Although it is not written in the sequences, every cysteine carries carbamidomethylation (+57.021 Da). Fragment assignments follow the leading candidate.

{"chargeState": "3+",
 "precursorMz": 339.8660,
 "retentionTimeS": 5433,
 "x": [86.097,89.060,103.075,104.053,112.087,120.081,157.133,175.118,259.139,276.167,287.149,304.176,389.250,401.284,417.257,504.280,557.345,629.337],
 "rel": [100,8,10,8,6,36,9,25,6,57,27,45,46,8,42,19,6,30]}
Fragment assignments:
175.12: y1 +R
276.17: y2 +T
389.25: y3 +I
504.28: y4 +D
304.18: b2 +FR
417.26: b3 +L
629.34: b5 +PD
259.14: y2-NH3
287.15: b2-NH3
86.10: imm L/I
112.09: imm R-NH3
120.08: imm F
Leading candidate: FRLPDITR (very high)
Molecular formula: C46H76N14O12
Error: -0.5 ppm
Cleavages seen: 6 of 7
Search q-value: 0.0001

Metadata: Enzyme used for proteolysis: trypsin. The peptides were measured on Q Exactive Plus.